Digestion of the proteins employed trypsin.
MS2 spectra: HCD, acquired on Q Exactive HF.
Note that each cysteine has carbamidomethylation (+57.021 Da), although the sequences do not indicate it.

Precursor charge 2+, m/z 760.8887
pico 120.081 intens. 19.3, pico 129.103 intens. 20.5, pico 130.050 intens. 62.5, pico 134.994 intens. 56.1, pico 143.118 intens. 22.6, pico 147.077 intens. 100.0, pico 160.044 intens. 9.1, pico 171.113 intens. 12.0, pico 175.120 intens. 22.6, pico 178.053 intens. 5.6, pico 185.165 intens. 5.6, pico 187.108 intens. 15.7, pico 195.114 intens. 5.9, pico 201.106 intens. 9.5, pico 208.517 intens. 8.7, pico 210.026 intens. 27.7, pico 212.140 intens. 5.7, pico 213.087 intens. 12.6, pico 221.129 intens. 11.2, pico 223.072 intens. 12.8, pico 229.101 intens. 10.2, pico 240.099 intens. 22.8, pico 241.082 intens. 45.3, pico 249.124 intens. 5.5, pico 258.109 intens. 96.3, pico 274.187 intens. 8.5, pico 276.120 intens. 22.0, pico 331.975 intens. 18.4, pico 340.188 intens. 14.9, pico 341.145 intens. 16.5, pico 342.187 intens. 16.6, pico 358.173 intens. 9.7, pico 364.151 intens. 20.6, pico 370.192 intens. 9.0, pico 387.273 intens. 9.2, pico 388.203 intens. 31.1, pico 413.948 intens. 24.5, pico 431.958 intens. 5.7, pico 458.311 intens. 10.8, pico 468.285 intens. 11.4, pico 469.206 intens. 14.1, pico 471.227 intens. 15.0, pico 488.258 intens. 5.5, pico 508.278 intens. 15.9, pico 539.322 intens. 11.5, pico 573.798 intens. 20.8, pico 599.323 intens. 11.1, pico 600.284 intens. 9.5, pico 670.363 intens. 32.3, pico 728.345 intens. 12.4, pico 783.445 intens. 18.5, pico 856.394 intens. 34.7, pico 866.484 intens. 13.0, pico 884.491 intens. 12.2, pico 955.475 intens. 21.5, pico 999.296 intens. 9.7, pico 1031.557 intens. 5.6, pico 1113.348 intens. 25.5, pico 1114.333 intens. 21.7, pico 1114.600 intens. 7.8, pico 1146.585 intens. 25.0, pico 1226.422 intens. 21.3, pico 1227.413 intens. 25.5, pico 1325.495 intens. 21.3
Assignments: 120.081 imm(F), 130.050 y1-NH3, 147.077 y1, 201.106 a2, 229.101 b2, 258.109 y2-H2O, 276.120 y2, 340.188 internal PIE, 342.187 b3, 364.151 internal TFD, 468.285 internal PIEK, 471.227 b4, 539.322 internal PIEKA, 573.798 b10^2, 599.323 b5, 670.363 b6, 783.445 b7, 866.484 b8-H2O, 884.491 b8, 1031.557 b9, 1146.585 b10
Call: MPIEKAITFDVEQ (99%)
Formula: C68H109N15O22S
Precursor error: +2.4 ppm
Matched intensity: 43%
Bond coverage: 11 of 12
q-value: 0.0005
Neutral mass: 1519.763 Da